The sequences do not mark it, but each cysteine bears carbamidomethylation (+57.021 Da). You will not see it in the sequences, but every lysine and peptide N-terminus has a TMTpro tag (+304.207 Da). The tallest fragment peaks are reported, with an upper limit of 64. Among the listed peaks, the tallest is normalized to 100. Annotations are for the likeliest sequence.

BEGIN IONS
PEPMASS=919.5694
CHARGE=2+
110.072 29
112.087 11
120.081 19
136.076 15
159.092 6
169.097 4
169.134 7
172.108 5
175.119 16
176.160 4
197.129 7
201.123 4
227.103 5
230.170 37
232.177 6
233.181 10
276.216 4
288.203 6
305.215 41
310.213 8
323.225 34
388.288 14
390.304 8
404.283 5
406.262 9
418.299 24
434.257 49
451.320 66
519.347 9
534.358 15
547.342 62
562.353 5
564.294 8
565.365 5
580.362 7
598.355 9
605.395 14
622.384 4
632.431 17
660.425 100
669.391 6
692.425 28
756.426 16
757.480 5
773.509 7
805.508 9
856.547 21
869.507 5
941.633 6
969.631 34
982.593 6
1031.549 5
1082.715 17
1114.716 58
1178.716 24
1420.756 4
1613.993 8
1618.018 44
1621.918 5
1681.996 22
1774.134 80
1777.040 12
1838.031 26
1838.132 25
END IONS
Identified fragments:
mz,ion
305.22,tag ion
310.21,int. LPV
406.26,a1
434.26,b1
451.32,y1
519.35,a2
534.36,y2-CH4SO
547.34,b2
598.36,y2
605.40,y3-CH4SO
632.43,a3
660.43,b3
669.39,y3
692.43,y4-CH4SO
756.43,y4
757.48,b4
805.51,y5-CH4SO
856.55,b5
869.51,y5
941.63,a6
969.63,b6
982.59,y6
1082.72,b7
1114.72,y8-CH4SO
1178.72,y8
1838.13,parent
Match: ELLPVLISAM[+15.9949]K 99%
Modified residues: oxidation on M10
Precursor error: -0.1 ppm
Cleavages seen: 10 of 10
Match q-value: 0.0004
Source protein: Vinculin (VCL, A0A9F2N7E9)
Position in protein: 200-210
Neutral mass: 1837.124 Da

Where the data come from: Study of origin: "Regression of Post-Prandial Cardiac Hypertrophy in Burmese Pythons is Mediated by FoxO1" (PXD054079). Origin (species): Python bivittatus. The sample: material: heart ventricle tissue; mixed: pooled feeding timepoints (TMT multiplex). Protease for the digest: trypsin. For these measurements the instrument was Q Exactive HF-X. Fragment peaks have been charge-reduced to 1+ wherever their charge could be determined.